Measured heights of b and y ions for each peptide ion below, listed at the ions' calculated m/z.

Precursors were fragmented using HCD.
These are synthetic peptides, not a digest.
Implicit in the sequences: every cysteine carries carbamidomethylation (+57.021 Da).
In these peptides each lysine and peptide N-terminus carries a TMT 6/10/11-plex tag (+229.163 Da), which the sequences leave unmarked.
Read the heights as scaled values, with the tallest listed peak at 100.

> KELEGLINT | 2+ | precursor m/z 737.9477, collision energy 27
234.108	9	y2
347.193	3	y3
479.802	15	b4++
508.313	8	b5++
564.855	59	b6++
587.428	2	b1
621.397	100	b7++
678.419	77	b8++
716.471	5	b2
829.555	3	b3
958.597	5	b4
1015.619	5	b5
1128.703	14	b6
1241.787	13	b7

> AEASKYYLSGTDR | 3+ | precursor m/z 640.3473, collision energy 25
175.119	64	y1
301.207	5	b1
430.250	9	b2
448.215	2	y4
473.292	9	b5++
501.287	3	b3
535.247	5	y5
554.824	13	b6++
588.319	2	b4
636.355	21	b7++
648.331	5	y6
666.361	2	y9++
692.897	27	b8++
709.878	5	y10++
736.414	12	b9++
745.396	15	y11++
764.924	6	b10++
809.917	11	y12++
811.394	4	y7
815.448	7	b11++
872.962	100	b12++
974.458	2	y8

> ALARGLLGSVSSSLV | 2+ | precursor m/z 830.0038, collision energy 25
231.170	6	y2
301.207	5	b1
318.202	2	y3
414.291	2	b2
485.328	3	b3
584.374	8	b10++
627.890	9	b11++
641.430	3	b4
671.406	10	b12++
714.922	44	b13++
735.388	4	y8
771.464	100	b14++
811.535	4	b6
924.619	5	b7
1167.741	6	b10

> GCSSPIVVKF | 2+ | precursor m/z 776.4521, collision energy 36
166.086	3	y1
287.192	19	b1
447.222	23	b2
523.344	69	y2
534.254	33	b3
621.286	81	b4
622.413	59	y3
693.913	77	b9++
718.339	5	b5
721.481	45	y4
831.423	86	b6
834.565	7	y5
930.492	100	b7
1018.650	17	y7
1029.560	60	b8
1105.682	12	y8
1265.713	5	y9

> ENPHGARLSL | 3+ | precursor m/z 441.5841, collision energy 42
110.071	61	immonium H
132.102	5	y1
219.134	4	y2
332.218	1	y3
354.187	4	b4++
359.213	49	b1
377.222	7	y7++
382.698	6	b5++
418.217	3	b6++
473.256	100	b2
488.319	1	y4
559.356	3	y5
570.308	6	b3
616.378	40	y6
753.437	9	y7
850.489	2	y8

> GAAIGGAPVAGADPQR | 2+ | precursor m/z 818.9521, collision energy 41
175.119	27	y1
287.192	9	b1
303.178	1	y2
358.229	19	b2
400.230	100	y3
429.266	31	b3
542.350	10	b4
599.371	7	b5
656.393	14	b6
727.430	15	b7
910.474	2	y9
923.551	2	b9
1095.554	2	y12
1237.674	1	b13

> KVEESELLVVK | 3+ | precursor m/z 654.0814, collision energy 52
294.218	30	b1++
343.752	13	b2++
344.252	2	y4++
376.276	100	y1
408.273	65	b3++
472.794	61	b4++
475.344	67	y2
516.310	44	b5++
574.413	25	y3
580.832	59	b6++
587.428	37	b1
637.374	6	b7++
637.874	2	y9++
686.497	8	b2
687.497	10	y4
815.539	11	b3
944.582	12	b4
1031.614	10	b5
1160.656	11	b6
1273.740	2	b7

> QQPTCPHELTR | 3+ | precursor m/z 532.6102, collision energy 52
175.119	34	y1
276.167	8	y2
328.180	10	y5++
358.229	100	b1
389.251	20	y3
486.287	96	b2
518.293	23	y4
583.340	2	b3
655.352	11	y5
684.388	5	b4
752.405	11	y6
844.418	1	b5
912.436	2	y7

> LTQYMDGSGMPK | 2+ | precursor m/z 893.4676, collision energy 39
343.254	37	b1
376.276	18	y1
444.302	23	b2
473.328	100	y2
572.361	27	b3
604.369	6	y3
661.390	9	y4
735.424	19	b4
748.422	5	y5
805.444	26	y6
866.464	9	b5
920.471	10	y7
981.491	25	b6
1038.513	4	b7
1051.511	8	y8
1125.545	5	b8
1182.566	15	b9
1214.575	5	y9
1313.607	10	b10
1342.633	1	y10
1443.681	6	y11

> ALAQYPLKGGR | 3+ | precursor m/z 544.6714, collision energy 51
145.085	5	y3++
175.119	25	y1
232.140	5	y2
289.162	13	y3
301.207	93	b1
414.291	100	b2
428.782	4	y6++
485.328	80	b3
510.314	1	y7++
574.343	1	y8++
613.387	47	b4
646.420	4	y4
759.504	3	y5
776.450	8	b5
856.557	16	y6
1019.620	4	y7
1147.678	2	y8
1218.716	2	y9

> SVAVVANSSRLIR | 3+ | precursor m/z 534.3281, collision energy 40
175.119	66	y1
279.198	2	y4++
288.203	7	y2
317.202	11	b1
322.714	4	y5++
366.230	7	y6++
401.287	9	y3
416.271	26	b2
423.251	3	y7++
458.770	3	y8++
487.308	91	b3
508.304	7	y9++
557.838	4	y10++
586.376	100	b4
593.357	14	y11++
600.849	24	b10++
642.891	9	y12++
657.391	12	b11++
685.445	27	b5
713.933	14	b12++
731.452	3	y6
756.482	10	b6
845.495	3	y7
870.525	3	b7
916.532	7	y8
957.557	2	b8
1015.601	5	y9

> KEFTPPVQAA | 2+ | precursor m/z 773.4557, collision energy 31
161.092	2	y2
289.151	9	y3
485.272	4	y5
531.323	12	b5++
579.850	12	b6++
582.325	56	y6
587.428	5	b1
629.384	70	b7++
683.372	1	y7
693.413	100	b8++
716.471	6	b2
728.932	37	b9++
863.539	10	b3
964.587	39	b4
1257.761	11	b7

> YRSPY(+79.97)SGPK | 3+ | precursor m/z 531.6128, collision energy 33
237.168	32	y2++
265.679	7	y3++
275.171	50	b2++
309.195	4	y4++
318.687	100	b3++
367.213	3	b4++
376.276	16	y1
393.234	5	b1
473.328	44	y2
479.236	77	y6++
488.728	27	b5++
522.752	17	y7++
530.350	40	y3
549.335	10	b2
560.755	25	b7++
600.802	6	y8++
609.281	7	b8++
617.382	39	y4
636.367	11	b3
860.412	4	y5
957.464	35	y6
1044.496	5	y7